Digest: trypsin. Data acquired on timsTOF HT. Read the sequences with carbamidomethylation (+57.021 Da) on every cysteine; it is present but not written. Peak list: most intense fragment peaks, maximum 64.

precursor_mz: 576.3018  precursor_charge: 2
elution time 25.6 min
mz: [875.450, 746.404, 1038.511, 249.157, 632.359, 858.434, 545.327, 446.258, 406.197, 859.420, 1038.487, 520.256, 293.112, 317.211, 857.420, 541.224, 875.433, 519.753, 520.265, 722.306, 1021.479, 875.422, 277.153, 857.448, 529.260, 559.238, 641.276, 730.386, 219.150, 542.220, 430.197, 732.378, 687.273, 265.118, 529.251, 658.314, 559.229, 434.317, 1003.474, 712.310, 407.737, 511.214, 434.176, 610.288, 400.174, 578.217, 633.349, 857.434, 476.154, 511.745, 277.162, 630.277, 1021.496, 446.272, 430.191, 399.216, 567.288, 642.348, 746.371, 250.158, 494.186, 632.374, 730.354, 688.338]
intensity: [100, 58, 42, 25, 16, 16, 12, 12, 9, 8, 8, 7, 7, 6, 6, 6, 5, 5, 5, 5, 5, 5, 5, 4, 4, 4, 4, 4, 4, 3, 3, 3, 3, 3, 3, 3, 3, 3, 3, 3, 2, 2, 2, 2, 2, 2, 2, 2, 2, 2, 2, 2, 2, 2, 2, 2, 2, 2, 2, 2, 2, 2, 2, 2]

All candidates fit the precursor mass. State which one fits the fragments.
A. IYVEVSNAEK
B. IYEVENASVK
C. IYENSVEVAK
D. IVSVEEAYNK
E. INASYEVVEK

Option C: IYENSVEVAK.

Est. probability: 99%
Annotated peaks: 446.258 -> y_4 | 545.327 -> y_5 | 632.359 -> y_6 | 746.404 -> y_7 | 875.450 -> y_8 | 1038.511 -> y_9 | 519.753 -> y_9 2+ | 277.153 -> b_2 | 406.197 -> b_3 | 857.434 -> y_8-H2O | 1021.479 -> y_9-NH3 | 688.338 -> b_6-H2O | 249.157 -> a_2 | 567.288 -> p-H2O 2+ | 265.118 -> int(YE-CO) | 293.112 -> int(YE) | 430.191 -> int(ENSV) | 494.186 -> int(YENS)